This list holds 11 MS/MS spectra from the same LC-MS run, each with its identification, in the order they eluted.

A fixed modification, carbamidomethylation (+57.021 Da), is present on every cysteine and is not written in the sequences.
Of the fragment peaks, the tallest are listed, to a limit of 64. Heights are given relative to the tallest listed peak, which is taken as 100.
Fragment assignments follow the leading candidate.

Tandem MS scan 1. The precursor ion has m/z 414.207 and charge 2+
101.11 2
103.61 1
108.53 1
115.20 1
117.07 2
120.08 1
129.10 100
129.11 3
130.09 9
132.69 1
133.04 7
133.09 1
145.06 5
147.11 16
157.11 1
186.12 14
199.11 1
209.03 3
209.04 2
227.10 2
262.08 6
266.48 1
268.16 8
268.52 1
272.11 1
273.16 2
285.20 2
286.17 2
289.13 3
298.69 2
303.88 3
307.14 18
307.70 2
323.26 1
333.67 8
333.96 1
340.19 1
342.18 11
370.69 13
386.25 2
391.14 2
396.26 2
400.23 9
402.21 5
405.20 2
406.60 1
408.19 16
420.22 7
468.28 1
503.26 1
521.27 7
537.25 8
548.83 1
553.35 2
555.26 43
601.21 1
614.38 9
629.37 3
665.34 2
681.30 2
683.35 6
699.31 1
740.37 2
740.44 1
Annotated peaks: 101.11 = immonium K; 117.07 = a(2); 120.08 = immonium F; 129.10 = y(1)-H2O; 130.09 = y(1)-NH3; 133.04 = immonium C(cam); 145.06 = b(2); 147.11 = y(1); 186.12 = internal GK; 262.08 = internal TC; 273.16 = b(3); 289.13 = y(2)-H2O; 307.14 = y(2); 333.67 = y(5)-NH3^2; 342.18 = y(5)^2; 370.69 = y(6)^2; 402.21 = b(4)-H2O; 405.20 = precursor-H2O^2; 408.19 = y(3); 420.22 = b(4); 503.26 = b(5)-H2O; 521.27 = b(5); 537.25 = y(4)-H2O; 555.26 = y(4); 665.34 = y(5)-H2O; 681.30 = b(6); 683.35 = y(5); 740.37 = y(6)
Candidate peptides:
1. SGKFTCK 0.99
Intensity explained: 80% | Precursor neutral mass: 826.399 Da

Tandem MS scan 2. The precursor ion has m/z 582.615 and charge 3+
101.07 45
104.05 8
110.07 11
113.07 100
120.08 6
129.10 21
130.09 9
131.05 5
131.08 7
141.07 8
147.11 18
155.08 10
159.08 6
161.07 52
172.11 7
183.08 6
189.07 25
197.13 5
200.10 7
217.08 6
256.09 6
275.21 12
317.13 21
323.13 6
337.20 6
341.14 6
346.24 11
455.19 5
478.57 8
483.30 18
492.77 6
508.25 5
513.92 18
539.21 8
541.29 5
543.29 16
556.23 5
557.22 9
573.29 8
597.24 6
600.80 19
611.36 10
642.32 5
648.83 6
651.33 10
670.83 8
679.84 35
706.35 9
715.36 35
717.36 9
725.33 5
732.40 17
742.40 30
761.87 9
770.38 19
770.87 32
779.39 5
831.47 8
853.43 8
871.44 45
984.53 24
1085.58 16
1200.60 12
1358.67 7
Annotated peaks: 101.07 = immonium Q; 104.05 = immonium M; 110.07 = immonium H; 129.10 = y(1)-H2O; 130.09 = y(1)-NH3; 131.08 = internal GT-CO; 141.07 = internal GT-H2O; 147.11 = y(1); 159.08 = internal GT; 161.07 = a(2); 172.11 = internal QA-CO; 189.07 = b(2); 200.10 = internal QA; 217.08 = internal TD; 275.21 = y(2); 317.13 = b(3); 337.20 = internal HAK; 346.24 = y(3); 483.30 = y(4); 492.77 = y(8)^2; 543.29 = y(9)^2; 600.80 = y(10)^2; 611.36 = y(5); 642.32 = y(11)-H2O^2; 651.33 = y(11)^2; 670.83 = y(12)-H2O^2; 679.84 = y(12)^2; 706.35 = y(13)-H2O^2; 715.36 = y(13)^2; 742.40 = y(6); 770.38 = y(14)-H2O^2; 770.87 = y(14)-NH3^2; 779.39 = y(14)^2; 853.43 = y(7)-H2O; 871.44 = y(7); 984.53 = y(8); 1085.58 = y(9); 1200.60 = y(10); 1358.67 = y(12)
Candidate peptides:
1. GMQAGTDTLEMQHAKK 0.99
Intensity explained: 70% | Precursor neutral mass: 1744.823 Da

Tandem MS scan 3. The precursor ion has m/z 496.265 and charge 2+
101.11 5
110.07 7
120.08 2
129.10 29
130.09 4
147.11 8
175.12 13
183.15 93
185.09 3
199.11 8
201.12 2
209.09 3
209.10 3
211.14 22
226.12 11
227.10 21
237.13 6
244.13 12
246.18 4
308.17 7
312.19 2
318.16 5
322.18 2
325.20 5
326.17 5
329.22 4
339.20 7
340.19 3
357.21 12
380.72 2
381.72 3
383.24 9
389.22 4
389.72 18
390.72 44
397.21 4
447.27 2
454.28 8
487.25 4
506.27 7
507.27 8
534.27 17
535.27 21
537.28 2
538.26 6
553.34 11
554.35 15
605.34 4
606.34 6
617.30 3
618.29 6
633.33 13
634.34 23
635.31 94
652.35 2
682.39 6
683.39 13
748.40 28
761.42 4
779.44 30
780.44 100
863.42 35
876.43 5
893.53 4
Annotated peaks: 101.11 = a(1); 120.08 = immonium F; 175.12 = y(1); 226.12 = b(2)-H2O; 227.10 = b(2)-NH3; 244.13 = b(2); 318.16 = y(5)^2; 326.17 = internal DIP; 329.22 = a(3); 339.20 = b(3)-H2O; 340.19 = b(3)-NH3; 357.21 = b(3); 487.25 = precursor-H2O^2; 538.26 = y(4); 617.30 = y(5)-H2O; 618.29 = y(5)-NH3; 635.31 = y(5); 748.40 = y(6); 863.42 = y(7)
Candidate peptides:
1. KDIPSFER 0.99
Intensity explained: 32% | Precursor neutral mass: 990.515 Da

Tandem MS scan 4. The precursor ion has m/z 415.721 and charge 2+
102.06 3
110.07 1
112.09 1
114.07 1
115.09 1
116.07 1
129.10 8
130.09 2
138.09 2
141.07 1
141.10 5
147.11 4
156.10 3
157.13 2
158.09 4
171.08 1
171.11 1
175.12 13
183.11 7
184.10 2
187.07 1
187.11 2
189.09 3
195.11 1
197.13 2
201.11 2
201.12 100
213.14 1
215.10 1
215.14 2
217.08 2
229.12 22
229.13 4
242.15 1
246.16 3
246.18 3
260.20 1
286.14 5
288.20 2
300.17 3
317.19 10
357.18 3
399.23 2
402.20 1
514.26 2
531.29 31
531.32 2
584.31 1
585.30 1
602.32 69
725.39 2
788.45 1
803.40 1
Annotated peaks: 112.09 = immonium R-NH3; 158.09 = y(1)-NH3; 171.11 = internal VA; 175.12 = y(1); 187.07 = internal AD; 187.11 = internal DV-CO; 201.12 = a(2); 215.10 = internal DV; 229.12 = b(2); 229.13 = y(2)-NH3; 242.15 = internal VAA; 246.16 = y(2); 286.14 = internal ADV; 300.17 = y(3)-NH3; 317.19 = y(3); 357.18 = internal ADVA; 399.23 = y(4)-NH3; 531.29 = y(5); 584.31 = y(6)-H2O; 602.32 = y(6)
Candidate peptides:
1. DLADVAAR 0.98
Intensity explained: 79% | Precursor neutral mass: 829.427 Da

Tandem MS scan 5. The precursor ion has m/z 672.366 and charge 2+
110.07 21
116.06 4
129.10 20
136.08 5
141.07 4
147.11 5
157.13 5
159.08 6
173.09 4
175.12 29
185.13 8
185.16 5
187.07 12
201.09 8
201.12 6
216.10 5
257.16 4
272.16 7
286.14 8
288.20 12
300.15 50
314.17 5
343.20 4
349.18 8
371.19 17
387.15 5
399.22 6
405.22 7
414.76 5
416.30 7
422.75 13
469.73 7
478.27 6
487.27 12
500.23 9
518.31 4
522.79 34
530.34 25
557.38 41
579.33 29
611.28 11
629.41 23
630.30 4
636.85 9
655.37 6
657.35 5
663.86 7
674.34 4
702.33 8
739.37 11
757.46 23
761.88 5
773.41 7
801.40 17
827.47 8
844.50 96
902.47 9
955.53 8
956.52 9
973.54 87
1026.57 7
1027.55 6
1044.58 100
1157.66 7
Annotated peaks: 157.13 = internal IA-CO; 159.08 = a(2); 173.09 = internal AE-CO; 175.12 = y(1); 185.13 = internal IA; 187.07 = b(2); 201.09 = internal AE; 216.10 = internal SQ; 272.16 = a(3); 288.20 = y(2); 300.15 = b(3); 314.17 = internal IAE; 343.20 = a(4); 371.19 = b(4); 416.30 = y(3); 422.75 = y(7)^2; 478.27 = y(8)-H2O^2; 487.27 = y(8)^2; 500.23 = b(5); 522.79 = y(9)^2; 530.34 = y(4); 579.33 = y(10)^2; 629.41 = y(5); 636.85 = y(11)^2; 663.86 = precursor-NH3^2; 757.46 = y(6); 827.47 = y(7)-NH3; 844.50 = y(7); 955.53 = y(8)-H2O; 956.52 = y(8)-NH3; 973.54 = y(8); 1026.57 = y(9)-H2O; 1027.55 = y(9)-NH3; 1044.58 = y(9); 1157.66 = y(10)
Candidate peptides:
1. ADIAESQVNKLR 0.99
Intensity explained: 73% | Precursor neutral mass: 1342.717 Da

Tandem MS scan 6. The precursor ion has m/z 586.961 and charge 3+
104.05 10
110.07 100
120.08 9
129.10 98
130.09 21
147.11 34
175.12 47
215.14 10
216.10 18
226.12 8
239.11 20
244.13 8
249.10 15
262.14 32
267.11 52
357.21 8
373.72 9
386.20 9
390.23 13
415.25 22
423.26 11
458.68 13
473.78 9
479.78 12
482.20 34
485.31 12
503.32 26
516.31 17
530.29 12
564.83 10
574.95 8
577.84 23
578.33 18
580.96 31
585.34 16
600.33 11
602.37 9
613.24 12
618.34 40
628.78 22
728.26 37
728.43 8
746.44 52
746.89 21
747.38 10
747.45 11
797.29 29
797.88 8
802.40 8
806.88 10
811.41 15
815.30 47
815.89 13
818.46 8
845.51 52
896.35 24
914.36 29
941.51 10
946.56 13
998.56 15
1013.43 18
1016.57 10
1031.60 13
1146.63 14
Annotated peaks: 104.05 = immonium M; 110.07 = immonium H; 129.10 = y(1)-H2O; 130.09 = y(1)-NH3; 147.11 = y(1); 216.10 = internal SQ; 239.11 = a(2); 244.13 = y(2)-H2O; 249.10 = b(2)-H2O; 262.14 = y(2); 267.11 = b(2); 357.21 = internal KDL; 373.72 = y(6)^2; 390.23 = y(3); 423.26 = y(7)^2; 482.20 = b(4); 485.31 = y(4)-H2O; 503.32 = y(4); 516.31 = y(9)^2; 580.96 = precursor-H2O^3; 600.33 = y(5)-H2O; 613.24 = b(5); 618.34 = y(5); 628.78 = b(11)^2; 728.26 = b(6); 728.43 = y(6)-H2O; 746.44 = y(6); 746.89 = y(13)^2; 797.29 = b(7)-H2O; 797.88 = b(14)-H2O^2; 802.40 = y(14)-H2O^2; 806.88 = b(14)^2; 811.41 = y(14)^2; 815.30 = b(7); 845.51 = y(7); 896.35 = b(8)-H2O; 914.36 = b(8); 1013.43 = b(9); 1031.60 = y(9); 1146.63 = y(10)
Candidate peptides:
1. HESQMDSVVKDLKDK 0.99
Intensity explained: 76% | Precursor neutral mass: 1757.861 Da

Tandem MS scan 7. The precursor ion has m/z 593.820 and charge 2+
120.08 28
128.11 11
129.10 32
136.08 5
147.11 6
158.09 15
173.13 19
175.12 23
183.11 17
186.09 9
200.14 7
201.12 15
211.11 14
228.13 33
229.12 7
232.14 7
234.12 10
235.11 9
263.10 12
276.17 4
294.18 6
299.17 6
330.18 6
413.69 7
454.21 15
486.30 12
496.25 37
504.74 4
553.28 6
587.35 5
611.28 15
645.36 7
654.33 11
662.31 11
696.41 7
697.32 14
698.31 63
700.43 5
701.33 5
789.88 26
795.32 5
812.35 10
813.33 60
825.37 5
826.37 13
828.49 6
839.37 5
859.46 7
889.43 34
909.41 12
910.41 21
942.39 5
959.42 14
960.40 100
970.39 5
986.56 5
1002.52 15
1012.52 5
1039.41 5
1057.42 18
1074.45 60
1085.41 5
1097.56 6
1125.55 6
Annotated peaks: 120.08 = immonium F; 158.09 = y(1)-NH3; 175.12 = y(1); 276.17 = y(2); 486.30 = y(4); 696.41 = y(6)-NH3; 701.33 = b(6); 1012.52 = b(9)
Candidate peptides:
1. (pyro)-QFSQARPLTR 0.90
Intensity explained: 10% | Precursor neutral mass: 1185.625 Da

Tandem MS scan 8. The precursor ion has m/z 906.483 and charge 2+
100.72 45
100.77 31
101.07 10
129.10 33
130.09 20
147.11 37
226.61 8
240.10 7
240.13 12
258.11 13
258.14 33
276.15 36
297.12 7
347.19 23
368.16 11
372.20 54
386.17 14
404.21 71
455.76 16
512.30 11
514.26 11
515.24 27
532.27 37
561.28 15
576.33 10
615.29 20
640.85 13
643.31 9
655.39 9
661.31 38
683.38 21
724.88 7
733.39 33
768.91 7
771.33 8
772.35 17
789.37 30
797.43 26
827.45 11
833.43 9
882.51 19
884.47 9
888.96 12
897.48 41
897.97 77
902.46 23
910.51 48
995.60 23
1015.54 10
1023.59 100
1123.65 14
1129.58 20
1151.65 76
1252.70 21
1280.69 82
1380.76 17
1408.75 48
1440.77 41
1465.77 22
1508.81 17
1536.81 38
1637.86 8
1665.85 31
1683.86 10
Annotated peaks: 101.07 = immonium Q; 129.10 = y(1)-H2O; 130.09 = y(1)-NH3; 147.11 = y(1); 240.10 = internal QE-H2O; 258.11 = internal QE; 258.14 = y(2)-H2O; 276.15 = y(2); 347.19 = y(3); 368.16 = internal QEQ-H2O; 372.20 = b(4); 386.17 = internal QEQ; 404.21 = y(4); 455.76 = b(9)^2; 512.30 = b(10)^2; 514.26 = y(5)-H2O; 515.24 = y(5)-NH3; 532.27 = y(5); 576.33 = b(11)^2; 640.85 = b(12)^2; 643.31 = y(6)-H2O; 655.39 = a(7); 661.31 = y(6); 683.38 = b(7); 724.88 = b(14)-NH3^2; 733.39 = b(14)^2; 768.91 = b(15)^2; 772.35 = y(7)-NH3; 789.37 = y(7); 797.43 = b(8); 827.45 = y(15)^2; 833.43 = b(16)^2; 882.51 = a(9); 897.48 = precursor-H2O^2; 897.97 = precursor-NH3^2; 902.46 = y(8); 910.51 = b(9); 995.60 = a(10); 1015.54 = y(9); 1023.59 = b(10); 1123.65 = a(11); 1129.58 = y(10); 1151.65 = b(11); 1252.70 = a(12); 1280.69 = b(12); 1380.76 = a(13); 1408.75 = b(13); 1440.77 = y(13); 1465.77 = b(14); 1508.81 = a(15); 1536.81 = b(15); 1637.86 = a(16); 1665.85 = b(16)
Candidate peptides:
1. SAGRPTINLLQEQGAEK 0.99
Intensity explained: 89% | Precursor neutral mass: 1810.951 Da

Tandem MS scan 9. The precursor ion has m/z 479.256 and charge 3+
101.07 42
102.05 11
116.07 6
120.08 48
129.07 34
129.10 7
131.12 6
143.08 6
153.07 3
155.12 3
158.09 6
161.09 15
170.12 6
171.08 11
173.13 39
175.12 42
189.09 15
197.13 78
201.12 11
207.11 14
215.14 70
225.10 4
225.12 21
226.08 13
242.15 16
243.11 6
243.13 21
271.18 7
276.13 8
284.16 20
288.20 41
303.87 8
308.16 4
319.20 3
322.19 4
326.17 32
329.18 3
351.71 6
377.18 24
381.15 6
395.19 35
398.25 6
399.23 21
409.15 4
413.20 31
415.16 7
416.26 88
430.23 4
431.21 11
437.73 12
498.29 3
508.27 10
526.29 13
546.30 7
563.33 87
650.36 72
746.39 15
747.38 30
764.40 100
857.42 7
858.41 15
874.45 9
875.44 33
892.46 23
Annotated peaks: 101.07 = immonium Q; 102.05 = a(1); 120.08 = immonium F; 158.09 = y(1)-NH3; 161.09 = internal TS-CO; 171.08 = internal TS-H2O; 173.13 = internal SL-CO; 175.12 = y(1); 189.09 = internal TS; 201.12 = internal SL; 215.14 = a(2); 225.12 = b(2)-H2O; 242.15 = internal LQ; 243.11 = internal QN; 243.13 = b(2); 271.18 = y(2)-NH3; 276.13 = internal FQ; 288.20 = y(2); 326.17 = b(3)-H2O; 329.18 = internal SLQ; 398.25 = y(3)-H2O; 399.23 = y(3)-NH3; 413.20 = b(4)-H2O; 416.26 = y(3); 430.23 = internal TSLQ; 431.21 = b(4); 437.73 = y(7)-H2O^2; 526.29 = b(5)-H2O; 546.30 = y(4)-NH3; 563.33 = y(4); 650.36 = y(5); 746.39 = y(6)-H2O; 747.38 = y(6)-NH3; 764.40 = y(6); 874.45 = y(7)-H2O; 875.44 = y(7)-NH3; 892.46 = y(7)
Candidate peptides:
1. EITSLQNSFQLR 0.99
Intensity explained: 75% | Precursor neutral mass: 1434.746 Da

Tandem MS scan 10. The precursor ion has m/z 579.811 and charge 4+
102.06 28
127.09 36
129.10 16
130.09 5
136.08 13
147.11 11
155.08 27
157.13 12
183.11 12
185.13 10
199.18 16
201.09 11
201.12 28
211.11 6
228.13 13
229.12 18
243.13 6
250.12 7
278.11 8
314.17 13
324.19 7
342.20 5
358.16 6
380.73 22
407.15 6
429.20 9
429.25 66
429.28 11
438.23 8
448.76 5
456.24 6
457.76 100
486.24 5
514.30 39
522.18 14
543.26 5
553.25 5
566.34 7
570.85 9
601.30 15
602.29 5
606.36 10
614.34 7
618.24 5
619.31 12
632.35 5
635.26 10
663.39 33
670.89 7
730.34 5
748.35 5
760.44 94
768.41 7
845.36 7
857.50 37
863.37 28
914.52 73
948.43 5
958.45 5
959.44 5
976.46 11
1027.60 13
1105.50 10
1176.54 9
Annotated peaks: 102.06 = a(1); 127.09 = internal GP-CO; 129.10 = y(1)-H2O; 130.09 = y(1)-NH3; 136.08 = immonium Y; 147.11 = y(1); 155.08 = internal GP; 157.13 = internal AL-CO; 185.13 = internal AL; 201.09 = internal EA; 201.12 = a(2); 211.11 = b(2)-H2O; 228.13 = internal IN; 229.12 = b(2); 243.13 = internal IE; 250.12 = internal NY-CO; 278.11 = internal NY; 314.17 = internal IEA; 324.19 = b(3)-H2O; 342.20 = b(3); 358.16 = internal EDI; 380.73 = y(7)^2; 407.15 = internal NYE; 429.25 = y(8)^2; 429.28 = y(4); 438.23 = b(4)-H2O; 456.24 = b(4); 457.76 = y(9)^2; 486.24 = internal PPPHG; 514.30 = y(10)^2; 522.18 = internal NYED; 566.34 = y(5); 570.85 = y(11)^2; 601.30 = b(5)-H2O; 606.36 = y(12)^2; 614.34 = internal PPHGPK; 619.31 = b(5); 663.39 = y(6); 670.89 = y(13)^2; 730.34 = b(6)-H2O; 748.35 = b(6); 760.44 = y(7); 845.36 = b(7)-H2O; 857.50 = y(8); 863.37 = b(7); 914.52 = y(9); 958.45 = b(8)-H2O; 959.44 = b(8)-NH3; 976.46 = b(8); 1027.60 = y(10); 1105.50 = b(9); 1176.54 = b(10)
Candidate peptides:
1. EVINYEDIEALIGPPPHGPKK 0.99
Intensity explained: 92% | Precursor neutral mass: 2315.215 Da

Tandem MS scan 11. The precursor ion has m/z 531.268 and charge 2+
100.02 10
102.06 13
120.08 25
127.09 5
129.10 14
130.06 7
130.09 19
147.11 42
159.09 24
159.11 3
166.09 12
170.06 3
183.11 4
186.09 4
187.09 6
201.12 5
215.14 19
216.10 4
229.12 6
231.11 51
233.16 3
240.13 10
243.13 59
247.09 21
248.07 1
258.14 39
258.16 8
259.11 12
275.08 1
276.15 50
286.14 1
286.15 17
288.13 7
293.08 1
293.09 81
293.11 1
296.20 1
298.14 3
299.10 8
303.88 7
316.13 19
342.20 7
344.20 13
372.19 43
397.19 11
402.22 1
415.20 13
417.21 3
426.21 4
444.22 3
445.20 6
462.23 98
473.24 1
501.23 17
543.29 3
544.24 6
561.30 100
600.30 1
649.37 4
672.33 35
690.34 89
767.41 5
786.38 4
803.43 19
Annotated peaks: 102.06 = immonium E; 120.08 = immonium F; 129.10 = y(1)-H2O; 130.09 = y(1)-NH3; 147.11 = y(1); 159.09 = immonium W; 201.12 = internal EV-CO; 215.14 = internal LE-CO; 229.12 = internal EV; 231.11 = a(2); 243.13 = internal LE; 258.14 = y(2)-H2O; 258.16 = internal VW-CO; 259.11 = b(2); 276.15 = y(2); 286.15 = internal VW; 288.13 = internal WE-CO; 316.13 = internal WE; 342.20 = internal LEV; 344.20 = a(3); 372.19 = b(3); 397.19 = internal EVW-H2O; 402.22 = y(6)^2; 415.20 = internal EVW; 444.22 = y(3)-H2O; 445.20 = y(3)-NH3; 462.23 = y(3); 473.24 = a(4); 501.23 = b(4); 543.29 = y(4)-H2O; 544.24 = internal EVWE; 561.30 = y(4); 600.30 = b(5); 672.33 = y(5)-H2O; 690.34 = y(5); 786.38 = b(6); 803.43 = y(6)
Candidate peptides:
1. (pyro)-QFLEVWEK 0.99
Intensity explained: 81% | Precursor neutral mass: 1060.521 Da

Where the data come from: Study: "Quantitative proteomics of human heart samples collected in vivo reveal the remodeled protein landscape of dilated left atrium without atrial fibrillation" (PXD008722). Source organism: Homo sapiens. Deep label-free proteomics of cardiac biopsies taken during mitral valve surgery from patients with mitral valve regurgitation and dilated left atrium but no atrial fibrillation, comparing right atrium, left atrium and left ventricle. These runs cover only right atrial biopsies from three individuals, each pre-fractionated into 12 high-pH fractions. The sample: material: right atrium biopsy; clinical group: mitral valve regurgitation; fraction: 12. Proteolysis: trypsin. Fragment spectra were generated by HCD and measured on Q Exactive.